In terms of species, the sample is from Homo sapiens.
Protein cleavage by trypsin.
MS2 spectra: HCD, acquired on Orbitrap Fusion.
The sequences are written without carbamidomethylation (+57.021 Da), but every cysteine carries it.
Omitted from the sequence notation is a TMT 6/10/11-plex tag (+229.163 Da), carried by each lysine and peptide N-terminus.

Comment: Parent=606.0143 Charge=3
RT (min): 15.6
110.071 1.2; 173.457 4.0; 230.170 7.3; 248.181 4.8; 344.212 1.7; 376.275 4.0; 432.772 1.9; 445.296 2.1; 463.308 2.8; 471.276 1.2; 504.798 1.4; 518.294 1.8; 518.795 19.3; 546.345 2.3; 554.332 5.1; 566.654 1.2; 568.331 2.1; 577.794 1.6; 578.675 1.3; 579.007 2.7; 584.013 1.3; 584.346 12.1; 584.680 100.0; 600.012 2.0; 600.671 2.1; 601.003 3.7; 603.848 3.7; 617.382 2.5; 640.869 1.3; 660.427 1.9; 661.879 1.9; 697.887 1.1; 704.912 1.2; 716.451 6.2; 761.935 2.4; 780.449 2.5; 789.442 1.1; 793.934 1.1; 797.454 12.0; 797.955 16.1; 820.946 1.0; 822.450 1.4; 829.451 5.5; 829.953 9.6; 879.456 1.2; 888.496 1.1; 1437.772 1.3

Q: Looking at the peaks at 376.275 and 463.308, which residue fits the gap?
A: The gap comes to 87.033. The residue that fits is serine (S), residue mass 87.032.

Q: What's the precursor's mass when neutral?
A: 1815.021 Da; that is (m/z − 1.00728) times 3.

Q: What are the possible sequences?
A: {"NYKGDVAM(ox)SK": "firm"}

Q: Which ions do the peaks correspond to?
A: 376.275: y1 | 463.308: y2 | 780.449: y5 | 344.212: b1 | 432.772: b3++ | 518.795: b5++ | 568.331: b6++ | 603.848: b7++ | 445.296: y2-H2O | 546.345: y3-CH4SO | 617.382: y4-CH4SO | 716.451: y5-CH4SO | 888.496: y7-CH4SO | 584.680: parent-CH4SO+++ | 600.012: parent-H2O+++ | 230.170: intact tag

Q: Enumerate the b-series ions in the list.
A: b1, b3, b5, b6 and b7.